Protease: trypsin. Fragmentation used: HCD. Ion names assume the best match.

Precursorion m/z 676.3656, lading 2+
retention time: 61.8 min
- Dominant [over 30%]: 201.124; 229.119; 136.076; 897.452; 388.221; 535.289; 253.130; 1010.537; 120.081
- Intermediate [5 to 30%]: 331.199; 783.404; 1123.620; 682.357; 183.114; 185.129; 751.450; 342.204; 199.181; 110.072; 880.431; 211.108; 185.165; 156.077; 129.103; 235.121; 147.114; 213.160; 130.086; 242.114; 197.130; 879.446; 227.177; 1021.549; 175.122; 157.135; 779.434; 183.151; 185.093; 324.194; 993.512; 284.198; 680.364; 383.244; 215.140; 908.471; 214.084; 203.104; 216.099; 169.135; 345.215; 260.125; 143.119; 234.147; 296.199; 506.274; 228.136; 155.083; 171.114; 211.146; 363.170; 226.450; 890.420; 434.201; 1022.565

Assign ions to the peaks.
120.081 = imm F | 129.103 = y1-H2O | 130.086 = y1-NH3 | 147.114 = y1 | 155.083 = internal GP | 185.093 = internal PS | 185.165 = internal VL-CO | 199.181 = internal LL-CO | 201.124 = a2 | 211.108 = b2-H2O | 213.160 = internal VL | 216.099 = internal NT | 227.177 = internal LL | 228.136 = internal LN | 229.119 = b2 | 234.147 = y2 | 242.114 = internal GPS | 324.194 = b3-H2O | 331.199 = y3 | 342.204 = b3 | 363.170 = internal NTF | 388.221 = y4 | 535.289 = y5 | 682.357 = y6 | 783.404 = y7 | 879.446 = y8-H2O | 880.431 = y8-NH3 | 897.452 = y8 | 993.512 = y9-NH3 | 1010.537 = y9 | 1021.549 = b9 | 1123.620 = y10

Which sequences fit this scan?
EVLLNTFFGPSK
Probability correct: 0.99

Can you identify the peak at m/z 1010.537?
What appears at m/z 1010.537 is y9, namely the last 9 residues (LNTFFGPSK), charge 1+.

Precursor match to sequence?
With a calculated m/z of 676.3665, the error comes to -1.3 ppm.

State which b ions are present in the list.
b2, b3 and b9.

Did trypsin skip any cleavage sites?
Zero missed sites.